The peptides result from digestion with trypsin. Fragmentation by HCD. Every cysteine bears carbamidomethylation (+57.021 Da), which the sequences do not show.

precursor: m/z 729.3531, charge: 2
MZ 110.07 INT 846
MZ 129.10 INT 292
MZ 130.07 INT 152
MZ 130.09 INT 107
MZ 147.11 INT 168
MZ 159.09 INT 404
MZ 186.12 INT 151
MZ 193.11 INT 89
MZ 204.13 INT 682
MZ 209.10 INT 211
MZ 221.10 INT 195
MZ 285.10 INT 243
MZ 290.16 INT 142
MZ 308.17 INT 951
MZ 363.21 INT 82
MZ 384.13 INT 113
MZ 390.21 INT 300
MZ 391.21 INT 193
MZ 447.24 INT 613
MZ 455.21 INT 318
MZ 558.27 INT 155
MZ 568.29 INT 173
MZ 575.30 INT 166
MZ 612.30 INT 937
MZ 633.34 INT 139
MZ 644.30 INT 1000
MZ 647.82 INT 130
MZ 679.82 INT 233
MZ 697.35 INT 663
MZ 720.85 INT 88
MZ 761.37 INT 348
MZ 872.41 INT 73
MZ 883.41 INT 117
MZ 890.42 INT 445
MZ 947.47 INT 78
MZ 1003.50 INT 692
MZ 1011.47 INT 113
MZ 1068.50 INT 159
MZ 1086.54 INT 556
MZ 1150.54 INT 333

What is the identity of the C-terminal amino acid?
K, that is, lysine.

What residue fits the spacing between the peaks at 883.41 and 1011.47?
The two peaks differ by 128.06; this matches glutamine (Q), residue mass 128.06.

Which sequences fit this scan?
VAHM(ox)IEWQGWGK
Estimated probability: 99%

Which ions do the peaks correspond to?
imm. H at 110.07 | y1-H2O at 129.10 | y1-NH3 at 130.09 | y1 at 147.11 | imm. W at 159.09 | y2-H2O at 186.12 | y2 at 204.13 | internal AH at 209.10 | internal HM(ox) at 285.10 | b3-H2O at 290.16 | b3 at 308.17 | y3 at 390.21 | b4-CH4SO at 391.21 | y4 at 447.24 | b4 at 455.21 | y5-NH3 at 558.27 | b5 at 568.29 | y5 at 575.30 | y10-CH4SO++ at 612.30 | b6-CH4SO at 633.34 | y10++ at 644.30 | y11-CH4SO++ at 647.82 | y11++ at 679.82 | y6 at 761.37 | y7-H2O at 872.41 | b7 at 883.41 | y7 at 890.42 | y8 at 1003.50 | b8 at 1011.47 | b9 at 1068.50 | y9-CH4SO at 1086.54 | y9 at 1150.54